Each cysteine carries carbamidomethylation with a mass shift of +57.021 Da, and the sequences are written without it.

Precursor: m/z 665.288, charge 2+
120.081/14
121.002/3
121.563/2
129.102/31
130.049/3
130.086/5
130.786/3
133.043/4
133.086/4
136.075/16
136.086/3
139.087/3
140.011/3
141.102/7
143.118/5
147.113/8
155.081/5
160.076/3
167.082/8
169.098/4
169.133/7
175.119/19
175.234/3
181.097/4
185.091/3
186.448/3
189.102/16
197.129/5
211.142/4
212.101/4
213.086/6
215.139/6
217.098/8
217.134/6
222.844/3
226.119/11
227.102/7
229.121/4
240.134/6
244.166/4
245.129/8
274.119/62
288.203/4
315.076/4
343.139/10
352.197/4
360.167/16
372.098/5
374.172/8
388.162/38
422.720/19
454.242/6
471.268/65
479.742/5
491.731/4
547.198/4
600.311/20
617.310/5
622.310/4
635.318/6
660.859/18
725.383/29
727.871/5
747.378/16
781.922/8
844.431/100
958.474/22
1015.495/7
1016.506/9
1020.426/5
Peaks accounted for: y1 = 175.119, y4 = 471.268, y5 = 600.311, y6 = 747.378, y7 = 844.431, y7 2+ = 422.720, y8 = 958.474, y8 2+ = 479.742, y9 = 1015.495, b2 = 315.076, b3 = 372.098, y4-NH3 = 454.242, b2-H3PO4 = 217.098, b3-H3PO4 = 274.119, b4-H3PO4 = 388.162, a1 = 140.011, int NP = 212.101, int PF-CO = 217.134, int PQ = 226.119, int EP = 227.102, int PF = 245.129, int PFE = 374.172, F immonium = 120.081
Suggested sequence: S(ph)FGNPFEPQAR [very high, 99%]
PTMs: phosphorylation on S1; Formula: C56H81N16O20P; Intensity explained: 59%; From protein: Calcium/calmodulin-dependent protein kinase kinase 1 (Camkk1, Q8VBY2); Organism: Mus musculus; Order not shown by the fragments: S1-F2, P8-A10

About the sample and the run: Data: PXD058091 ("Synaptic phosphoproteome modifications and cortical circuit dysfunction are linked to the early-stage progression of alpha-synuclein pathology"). Organism of origin: Mus musculus. Conditions of this sample: strain: C57; material: sensorimotor cortex homogenate; treatment: monomeric alpha-synuclein (control); time: 3 months post-injection; extract: phosphopeptide enrichment (PolyMAC). Protein cleavage by trypsin. Spectra from Orbitrap Fusion Lumos, fragmentation method HCD.